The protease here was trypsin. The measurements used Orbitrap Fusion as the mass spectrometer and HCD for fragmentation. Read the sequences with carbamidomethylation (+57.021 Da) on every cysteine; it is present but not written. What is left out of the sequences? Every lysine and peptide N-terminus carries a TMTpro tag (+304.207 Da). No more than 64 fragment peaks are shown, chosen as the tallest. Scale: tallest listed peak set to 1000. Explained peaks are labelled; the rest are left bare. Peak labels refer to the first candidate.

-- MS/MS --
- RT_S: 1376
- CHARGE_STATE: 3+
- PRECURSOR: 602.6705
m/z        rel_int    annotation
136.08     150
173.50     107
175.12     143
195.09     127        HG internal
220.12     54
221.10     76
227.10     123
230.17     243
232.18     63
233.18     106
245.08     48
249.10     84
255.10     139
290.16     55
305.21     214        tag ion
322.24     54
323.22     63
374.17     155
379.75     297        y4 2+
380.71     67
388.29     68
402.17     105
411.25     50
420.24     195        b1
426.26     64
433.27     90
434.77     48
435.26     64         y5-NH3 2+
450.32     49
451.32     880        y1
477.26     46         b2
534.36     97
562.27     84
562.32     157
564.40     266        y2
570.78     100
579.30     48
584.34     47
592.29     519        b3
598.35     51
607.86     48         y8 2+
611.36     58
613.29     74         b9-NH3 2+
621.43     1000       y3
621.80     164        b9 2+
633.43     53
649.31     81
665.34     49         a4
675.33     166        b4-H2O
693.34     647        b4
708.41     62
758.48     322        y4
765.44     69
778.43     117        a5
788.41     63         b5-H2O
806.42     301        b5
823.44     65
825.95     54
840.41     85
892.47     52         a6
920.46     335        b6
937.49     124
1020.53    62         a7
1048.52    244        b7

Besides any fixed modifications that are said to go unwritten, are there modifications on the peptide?
No modification to report.

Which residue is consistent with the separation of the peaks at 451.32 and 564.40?
Taking the difference yields 113.08, in agreement with leucine or isoleucine (L/I), residue mass 113.08.

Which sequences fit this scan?
  DGDTLNQHGIK	very high, 99%

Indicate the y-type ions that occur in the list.
y1, y2, y3, y4 and y8.